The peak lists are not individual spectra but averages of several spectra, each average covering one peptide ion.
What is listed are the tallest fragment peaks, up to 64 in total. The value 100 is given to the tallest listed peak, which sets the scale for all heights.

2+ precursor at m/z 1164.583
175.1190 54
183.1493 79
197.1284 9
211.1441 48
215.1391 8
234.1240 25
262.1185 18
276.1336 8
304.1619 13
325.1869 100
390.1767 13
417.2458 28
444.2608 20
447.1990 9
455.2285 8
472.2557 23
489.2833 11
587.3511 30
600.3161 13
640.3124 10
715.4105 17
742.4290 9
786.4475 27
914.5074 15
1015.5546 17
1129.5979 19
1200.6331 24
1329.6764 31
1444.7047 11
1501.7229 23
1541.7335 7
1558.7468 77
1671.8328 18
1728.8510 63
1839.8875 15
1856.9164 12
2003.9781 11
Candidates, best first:
#1 PINFQGLGGDEANTQAQGILER, 0.99
PTMs: none; Monoisotopic mass: 2327.1506 Da; Intensity explained: 96%; Backbone bonds with an ion: 19 of 21; Protein: Uncharacterized chaperone protein YegD (yegD, P36928); Order not shown by the fragments: P1-I2, G18-I19
Annotation: y1 (175.12), a2 (183.15), b2 (211.14), internal NF-28 (234.12), internal NF (262.12), internal FQ (276.13), y2 (304.16), b3 (325.19), internal NFQ (390.18), y3 (417.25), a4 (444.26), internal NFQG (447.20), b4-17 (455.23), b4 (472.26), y5 (587.35), b5 (600.32), b6-17 (640.31), y6 (715.41), y7 (786.45), y8 (914.51), y9 (1015.55), y10 (1129.60), y11 (1200.63), y12 (1329.68), y13 (1444.70), y14 (1501.72), y15-17 (1541.73), y15 (1558.75), y16 (1671.83), y17 (1728.85), y18-17 (1839.89), y18 (1856.92), y19 (2003.98)

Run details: organism=Escherichia coli. Spectra were acquired by HCD fragmentation.